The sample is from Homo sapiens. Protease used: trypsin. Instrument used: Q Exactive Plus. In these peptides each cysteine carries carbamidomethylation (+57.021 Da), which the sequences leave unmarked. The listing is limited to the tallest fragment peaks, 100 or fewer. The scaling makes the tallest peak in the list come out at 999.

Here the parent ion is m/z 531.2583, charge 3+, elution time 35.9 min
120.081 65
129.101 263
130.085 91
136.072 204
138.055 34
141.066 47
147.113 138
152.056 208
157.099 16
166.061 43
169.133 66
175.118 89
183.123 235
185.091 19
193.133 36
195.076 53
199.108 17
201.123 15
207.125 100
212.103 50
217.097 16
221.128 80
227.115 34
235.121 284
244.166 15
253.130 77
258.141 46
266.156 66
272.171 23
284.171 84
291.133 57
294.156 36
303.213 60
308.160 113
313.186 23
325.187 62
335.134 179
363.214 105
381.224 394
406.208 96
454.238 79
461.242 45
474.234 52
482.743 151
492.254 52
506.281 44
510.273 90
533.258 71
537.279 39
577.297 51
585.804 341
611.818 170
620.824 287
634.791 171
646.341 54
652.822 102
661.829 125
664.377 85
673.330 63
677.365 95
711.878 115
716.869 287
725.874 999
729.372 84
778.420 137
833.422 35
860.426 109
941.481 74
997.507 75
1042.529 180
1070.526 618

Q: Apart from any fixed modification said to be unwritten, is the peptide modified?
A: Yes. Modification(s): phosphorylation on S2.

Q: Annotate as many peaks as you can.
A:
- 147.113: y1
- 284.171: y2
- 381.224: y3
- 673.330: y5
- 997.507: y8
- 620.824: y10^2
- 677.365: y11^2
- 129.101: y1-H2O
- 130.085: y1-NH3
- 363.214: y3-H2O
- 492.254: y4-H2O
- 611.818: y10-H2O^2
- 711.878: y12-H3PO4^2
- 141.066: b2-H3PO4

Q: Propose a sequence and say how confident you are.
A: AS[Phospho]LSRPLNYEPHK
Chance of being right: 98%
Next best: none close

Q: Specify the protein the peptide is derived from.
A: Nucleolar and spindle-associated protein 1 (NUSAP1, Q9BXS6), residues 362 to 374.